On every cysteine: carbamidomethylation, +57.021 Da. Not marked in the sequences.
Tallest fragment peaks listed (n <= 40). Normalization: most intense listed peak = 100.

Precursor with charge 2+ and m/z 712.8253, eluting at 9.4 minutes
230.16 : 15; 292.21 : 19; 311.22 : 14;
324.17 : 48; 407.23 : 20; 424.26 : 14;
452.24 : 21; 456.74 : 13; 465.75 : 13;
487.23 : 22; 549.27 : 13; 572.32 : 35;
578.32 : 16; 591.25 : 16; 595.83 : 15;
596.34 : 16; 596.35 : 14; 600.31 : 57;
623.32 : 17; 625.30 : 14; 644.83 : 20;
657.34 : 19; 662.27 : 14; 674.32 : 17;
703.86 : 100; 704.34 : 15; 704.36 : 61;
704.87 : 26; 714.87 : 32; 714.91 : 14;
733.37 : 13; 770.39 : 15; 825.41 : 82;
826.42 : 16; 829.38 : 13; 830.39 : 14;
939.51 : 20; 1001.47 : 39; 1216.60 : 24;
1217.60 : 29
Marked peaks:
y3 +NYK: 424.26
y5 +TA: 596.34
y8 +GGD: 825.41
y11 +DYI: 1216.60
b3 +HAD: 324.17
b4 +Y: 487.23
b5 +I: 600.31
b6 +G: 657.34
b8 +GD: 829.38
b9++ +T: 465.75
b10 +A: 1001.47
y2-H2O: 292.21
y3-NH3: 407.23
y5-H2O: 578.32
a5: 572.32
parent-H2O++: 703.86
y8 iso1: 826.42
Peptide: HADYIGGDTANYK, 99%
Monoisotopic mass: 1423.6368 Da | Error: -0.5 ppm | Bonds covered: 8 of 12 | Observed mass: 1423.636 Da | Stretches of unproven order: H1-A2, G7-D8, N11-K13

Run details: The sample was sourced from Saccharomyces cerevisiae. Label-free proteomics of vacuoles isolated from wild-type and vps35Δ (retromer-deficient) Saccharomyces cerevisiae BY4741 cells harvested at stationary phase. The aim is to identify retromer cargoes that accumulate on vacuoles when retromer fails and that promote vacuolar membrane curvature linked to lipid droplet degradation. Sample conditions: strain: BY4741; material: isolated vacuoles; genotype: wild type; time: stationary phase. Digested with trypsin. Low-resolution MS/MS; allow 0.5 m/z on fragment masses.